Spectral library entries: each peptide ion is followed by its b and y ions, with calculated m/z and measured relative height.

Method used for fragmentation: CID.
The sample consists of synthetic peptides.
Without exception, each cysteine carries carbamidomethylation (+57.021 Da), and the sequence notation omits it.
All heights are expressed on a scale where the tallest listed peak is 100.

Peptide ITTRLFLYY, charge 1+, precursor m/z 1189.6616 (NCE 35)
• 472.288:15 = b4+
• 585.372:8 = b5+
• 718.381:1 = y5+
• 732.440:9 = b6+
• 845.524:21 = b7+
• 874.482:5 = y6+
• 975.530:9 = y7+
• 1008.588:100 = b8+
• 1076.578:5 = y8+

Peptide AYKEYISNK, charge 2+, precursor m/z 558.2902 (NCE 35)
• 235.108:6 = b2+
• 261.156:5 = y2+
• 312.671:5 = y5++
• 328.158:1 = b5++
• 348.188:23 = y3+
• 363.203:5 = b3+
• 428.216:3 = b7++
• 441.240:100 = y7++
• 461.272:17 = y4+
• 485.237:4 = b8++
• 492.245:25 = b4+
• 522.772:26 = y8++
• 624.335:44 = y5+
• 655.309:11 = b5+
• 753.378:80 = y6+
• 768.393:19 = b6+
• 855.425:7 = b7+
• 881.473:37 = y7+
• 969.468:10 = b8+

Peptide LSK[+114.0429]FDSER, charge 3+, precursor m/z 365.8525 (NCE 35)
• 175.119:5 = y1+
• 196.100:8 = y3++
• 201.123:20 = b2+
• 222.134:4 = b3++
• 253.614:9 = y4++
• 295.668:10 = b4++
• 304.162:11 = y2+
• 327.148:10 = y5++
• 353.182:33 = b5++
• 391.194:58 = y3+
• 396.698:4 = b6++
• 443.261:6 = b3+
• 448.217:43 = y6++
• 461.219:2 = b7++
• 491.733:100 = y7++
• 506.221:34 = y4+
• 590.330:5 = b4+
• 653.289:8 = y5+
• 705.357:2 = b5+

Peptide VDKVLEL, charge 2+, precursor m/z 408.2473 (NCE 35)
• 132.102:34 = y1+
• 215.103:28 = b2+
• 261.145:14 = y2+
• 342.700:22 = b6++
• 343.198:16 = b3+
• 374.229:8 = y3+
• 442.266:10 = b4+
• 473.297:6 = y4+
• 555.350:44 = b5+
• 601.392:64 = y5+
• 684.393:100 = b6+
• 716.419:44 = y6+

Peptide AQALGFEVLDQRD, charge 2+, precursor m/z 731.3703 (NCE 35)
• 271.140:30 = b3+
• 290.146:10 = y2+
• 384.224:17 = b4+
• 418.204:52 = y3+
• 437.717:2 = y7++
• 441.246:8 = b5+
• 533.231:90 = y4+
• 539.762:2 = y9++
• 588.314:19 = b6+
• 596.304:8 = y10++
• 631.822:19 = y11++
• 646.315:73 = y5+
• 664.852:100 = b12++
• 695.852:5 = y12++
• 717.357:23 = b7+
• 745.384:44 = y6+
• 816.425:39 = b8+
• 874.427:50 = y7+
• 929.509:52 = b9+
• 1021.495:33 = y8+
• 1044.536:31 = b10+
• 1078.516:95 = y9+
• 1172.595:10 = b11+
• 1191.600:30 = y10+
• 1262.638:32 = y11+

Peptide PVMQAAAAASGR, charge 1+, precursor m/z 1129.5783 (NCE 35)
• 319.172:2 = y3+
• 328.169:7 = b3+
• 390.210:15 = y4+
• 456.228:64 = b4+
• 461.247:15 = y5+
• 527.265:70 = b5+
• 532.284:23 = y6+
• 598.302:59 = b6+
• 603.321:28 = y7+
• 669.339:83 = b7+
• 674.358:38 = y8+
• 740.376:100 = b8+
• 802.417:25 = y9+
• 811.413:62 = b9+
• 898.445:32 = b10+
• 933.457:29 = y10+
• 955.467:14 = b11+
• 1032.526:22 = y11+

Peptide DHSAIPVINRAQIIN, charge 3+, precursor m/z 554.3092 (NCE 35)
• 246.145:5 = y2+
• 359.229:5 = y3+
• 360.687:1 = b7++
• 417.229:1 = b8++
• 487.287:2 = y4+
• 524.246:2 = b5+
• 587.820:5 = b11++
• 651.849:27 = b12++
• 708.391:52 = b13++
• 720.367:1 = b7+
• 764.933:100 = b14++

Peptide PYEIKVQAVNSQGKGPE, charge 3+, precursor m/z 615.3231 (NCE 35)
• 245.113:5 = y2+
• 261.123:12 = b2+
• 302.135:8 = y3+
• 351.674:3 = y7++
• 390.166:14 = b3+
• 408.696:5 = y8++
• 430.230:5 = y4+
• 458.230:4 = y9++
• 465.258:8 = b8++
• 487.251:21 = y5+
• 493.749:2 = y10++
• 503.250:14 = b4+
• 514.792:14 = b9++
• 557.778:7 = y11++
• 571.814:9 = b10++
• 607.312:1 = y12++
• 631.345:4 = b5+
• 671.360:10 = y13++
• 679.359:8 = b12++
• 702.342:26 = y7+
• 707.870:3 = b13++
• 727.902:17 = y14++
• 730.413:6 = b6+
• 771.917:19 = b14++
• 792.423:100 = y15++
• 800.428:15 = b15++
• 816.385:44 = y8+
• 848.954:3 = b16++
• 858.472:6 = b7+
• 873.955:38 = y16++
• 915.453:6 = y9+
• 929.509:7 = b8+
• 986.490:5 = y10+
• 1028.578:9 = b9+
• 1114.549:2 = y11+
• 1142.620:2 = b10+
• 1213.617:1 = y12+

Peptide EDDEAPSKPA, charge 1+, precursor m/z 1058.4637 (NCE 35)
• 315.203:2 = y3+
• 499.287:100 = y5+
• 560.183:9 = b5+
• 570.325:49 = y6+
• 657.236:14 = b6+
• 699.367:36 = y7+
• 744.268:17 = b7+
• 814.394:68 = y8+
• 872.363:47 = b8+
• 929.421:11 = y9+
• 969.416:4 = b9+

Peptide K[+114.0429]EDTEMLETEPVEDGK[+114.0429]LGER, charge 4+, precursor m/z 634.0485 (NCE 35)
• 359.156:1 = b5++
• 361.183:7 = y3+
• 372.188:3 = b2+
• 387.217:6 = y6++
• 405.211:2 = y10+++
• 424.676:6 = b6++
• 444.730:4 = y7++
• 474.267:6 = y4+
• 481.218:14 = b7++
• 481.907:15 = y12+++
• 509.252:2 = y8++
• 524.922:6 = y13+++
• 545.740:25 = b8++
• 558.786:1 = y9++
• 562.616:19 = y14+++
• 588.262:3 = b4+
• 596.264:14 = b9++
• 607.312:100 = y10++
• 660.785:12 = b10++
• 671.833:11 = y11++
• 687.309:3 = b16+++
• 709.311:2 = b11++
• 716.405:1 = y5+
• 717.305:11 = b5+
• 722.357:70 = y12++
• 744.011:1 = b18+++
• 773.426:1 = y6+
• 786.879:31 = y13++
• 823.367:2 = b13++
• 843.421:13 = y14++
• 848.345:22 = b6+
• 909.391:3 = b15++
• 961.430:7 = b7+
• 1030.460:2 = b16++
• 1090.472:2 = b8+

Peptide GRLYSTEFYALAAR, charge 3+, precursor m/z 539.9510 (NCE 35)
• 246.156:12 = y2+
• 251.161:9 = y5++
• 317.193:50 = y3+
• 332.692:15 = y6++
• 404.203:12 = b7++
• 406.227:21 = y7++
• 477.738:47 = b8++
• 490.277:6 = b4+
• 501.314:76 = y5+
• 521.272:6 = y9++
• 559.269:88 = b9++
• 594.788:3 = b10++
• 651.330:100 = b11++
• 664.378:26 = y6+
• 678.357:9 = b6+
• 686.848:41 = b12++
• 722.367:6 = b13++
• 807.400:18 = b7+
• 811.446:9 = y7+
• 954.468:15 = b8+
• 1117.531:6 = b9+

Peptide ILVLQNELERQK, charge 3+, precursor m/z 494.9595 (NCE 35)
• 227.175:8 = b2+
• 326.244:1 = b3+
• 522.775:3 = y8++
• 579.317:8 = y9++
• 628.852:100 = y10++
• 685.394:12 = y11++

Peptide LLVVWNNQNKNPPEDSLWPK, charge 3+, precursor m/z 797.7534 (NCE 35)
• 227.175:5 = b2+
• 244.166:8 = y2+
• 272.168:3 = y4++
• 315.684:1 = y5++
• 326.244:12 = b3+
• 373.198:2 = y6++
• 425.312:11 = b4+
• 430.245:4 = y3+
• 437.719:1 = y7++
• 486.245:11 = y8++
• 534.772:100 = y9++
• 543.329:4 = y4+
• 591.793:20 = y10++
• 605.341:11 = b10++
• 611.392:14 = b5+
• 630.361:8 = y5+
• 655.841:10 = y11++
• 662.362:35 = b11++
• 710.888:19 = b12++
• 712.862:12 = y12++
• 725.434:12 = b6+
• 745.388:17 = y6+
• 759.415:23 = b13++
• 776.891:24 = y13++
• 833.913:11 = y14++
• 839.477:5 = b7+
• 874.430:7 = y7+
• 881.450:8 = b15++
• 890.934:26 = y15++
• 924.966:8 = b16++
• 967.536:9 = b8+
• 971.483:30 = y8+
• 981.508:12 = b17++
• 983.974:74 = y16++
• 1033.508:75 = y17++
• 1068.536:64 = y9+
• 1074.547:25 = b18++
• 1081.579:8 = b9+
• 1083.042:72 = y18++
• 1123.074:6 = b19++
• 1139.584:5 = y19++
• 1182.579:10 = y10+
• 1209.674:9 = b10+
• 1323.717:21 = b11+
• 1420.770:1 = b12+
• 1424.717:1 = y12+

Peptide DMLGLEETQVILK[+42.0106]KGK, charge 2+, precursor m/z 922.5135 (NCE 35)
• 332.229:26 = y3+
• 360.159:5 = b3+
• 417.180:17 = b4+
• 502.335:50 = y4+
• 530.264:20 = b5+
• 593.364:6 = y10++
• 615.419:73 = y5+
• 657.885:16 = y11++
• 659.307:13 = b6+
• 714.427:27 = y12++
• 728.503:54 = y6+
• 742.938:89 = y13++
• 756.903:3 = b13++
• 788.349:19 = b7+
• 799.480:100 = y14++
• 827.571:41 = y7+
• 849.461:6 = b15++
• 865.000:91 = y15++
• 889.397:24 = b8+
• 955.630:26 = y8+
• 1017.456:13 = b9+
• 1056.678:63 = y9+
• 1116.524:33 = b10+
• 1185.720:64 = y10+
• 1229.608:33 = b11+
• 1314.763:90 = y11+
• 1342.692:15 = b12+
• 1427.847:9 = y12+
• 1484.868:28 = y13+
• 1512.798:19 = b13+
• 1597.952:3 = y14+
• 1640.893:3 = b14+
• 1697.914:3 = b15+